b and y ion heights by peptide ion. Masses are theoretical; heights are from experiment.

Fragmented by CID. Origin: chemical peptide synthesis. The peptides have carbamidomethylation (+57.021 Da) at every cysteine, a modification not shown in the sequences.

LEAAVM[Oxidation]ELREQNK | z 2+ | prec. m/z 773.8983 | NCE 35
(261.156,11) "y2"
(314.171,22) "b3"
(385.208,22) "b4"
(518.257,11) "y4"
(581.798,22) "y9^2+"
(617.316,33) "y10^2+"
(643.824,11) "b11^2+"
(652.835,100) "y11^2+"
(674.358,44) "y5"
(700.846,22) "b12^2+"
(717.356,33) "y12^2+"
(787.442,22) "y6"
(916.485,22) "y7"
(1029.540,33) "b9"
(1063.520,44) "y8"
(1158.582,33) "b10"
(1162.589,11) "y9"
(1286.641,44) "b11"
(1400.684,22) "b12"

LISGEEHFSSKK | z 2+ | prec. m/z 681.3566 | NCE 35
(227.175,5) "b2"
(275.208,1) "y2"
(314.207,2) "b3"
(362.240,3) "y3"
(431.725,2) "y7^2+"
(449.272,10) "y4"
(500.271,1) "b5"
(524.757,6) "y9^2+"
(568.273,100) "y10^2+"
(596.340,11) "y5"
(608.304,2) "b11^2+"
(624.815,16) "y11^2+"
(629.314,4) "b6"
(733.399,16) "y6"
(766.373,9) "b7"
(862.442,14) "y7"
(913.441,10) "b8"
(991.484,3) "y8"
(1000.473,6) "b9"
(1048.506,10) "y9"
(1087.505,4) "b10"
(1135.538,49) "y10"
(1215.600,14) "b11"

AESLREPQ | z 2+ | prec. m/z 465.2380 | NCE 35
(147.076,4) "y1"
(201.087,43) "b2"
(244.129,25) "y2"
(288.119,7) "b3"
(365.198,36) "y6^2+"
(373.172,11) "y3"
(392.203,5) "b7^2+"
(401.203,4) "b4"
(429.719,6) "y7^2+"
(529.273,26) "y4"
(557.304,16) "b5"
(642.357,13) "y5"
(686.347,29) "b6"
(729.389,100) "y6"
(783.400,4) "b7"

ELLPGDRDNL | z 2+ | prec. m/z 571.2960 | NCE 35
(243.134,26) "b2"
(246.145,2) "y2"
(356.218,24) "b3"
(393.691,100) "y7^2+"
(448.727,3) "b8^2+"
(450.233,23) "y8^2+"
(453.271,2) "b4"
(505.749,42) "b9^2+"
(506.775,14) "y9^2+"
(517.273,2) "y4"
(689.321,4) "y6"
(781.420,1) "b7"
(786.374,99) "y7"
(896.447,4) "b8"
(899.458,7) "y8"
(1010.490,2) "b9"

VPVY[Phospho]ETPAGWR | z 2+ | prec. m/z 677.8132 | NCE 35
(296.197,1) "b3"
(418.220,3) "y3"
(489.257,1) "y4"
(539.227,3) "b4"
(579.753,6) "y9^2+"
(586.310,18) "y5"
(628.279,100) "y10^2+"
(668.269,16) "b5"
(687.357,7) "y6"
(769.317,4) "b6"
(816.400,7) "y7"
(937.407,1) "b8"
(1059.430,12) "y8"
(1158.498,7) "y9"
(1180.507,1) "b10"

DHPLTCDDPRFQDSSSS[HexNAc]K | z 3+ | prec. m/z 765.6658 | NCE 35
(253.093,8) "b2"
(463.230,1) "b4"
(671.318,100) "y10^2+"
(698.320,75) "y5"
(724.308,2) "b6"
(728.831,6) "y11^2+"
(799.339,4) "b13^2+"
(839.335,4) "b7"
(866.360,1) "y13^2+"
(916.884,2) "y14^2+"
(954.362,81) "b8"
(973.426,2) "y15^2+"
(1021.952,54) "y16^2+"
(1341.628,2) "y10"

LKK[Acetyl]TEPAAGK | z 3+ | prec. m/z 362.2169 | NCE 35
(206.650,1) "b3^2+"
(242.186,1) "b2"
(257.173,2) "b4^2+"
(275.171,10) "y3"
(286.656,1) "y6^2+"
(346.208,30) "y4"
(370.221,16) "b6^2+"
(405.740,13) "b7^2+"
(412.292,3) "b3"
(422.232,7) "y8^2+"
(441.258,3) "b8^2+"
(443.261,100) "y5"
(469.769,2) "b9^2+"
(486.280,19) "y9^2+"
(513.340,5) "b4"
(572.304,2) "y6"
(642.382,34) "b5"

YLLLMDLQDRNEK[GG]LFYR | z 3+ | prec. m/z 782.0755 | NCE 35
(277.155,16) "b2"
(338.182,2) "y2"
(390.239,15) "b3"
(485.251,3) "y3"
(503.323,5) "b4"
(598.335,5) "y4"
(620.333,16) "y8^2+"
(631.334,1) "b10^2+"
(634.363,4) "b5"
(677.847,10) "y9^2+"
(741.876,8) "y10^2+"
(749.390,4) "b6"
(752.877,4) "b12^2+"
(798.418,16) "y11^2+"
(840.473,5) "y5"
(855.932,46) "y12^2+"
(862.474,2) "b7"
(873.946,2) "b13^2+"
(921.452,51) "y13^2+"
(930.488,1) "b14^2+"
(969.515,5) "y6"
(977.994,100) "y14^2+"
(990.533,1) "b8"
(1004.022,2) "b15^2+"
(1034.536,56) "y15^2+"
(1083.558,1) "y7"
(1085.554,2) "b16^2+"
(1091.078,3) "y16^2+"
(1105.560,2) "b9"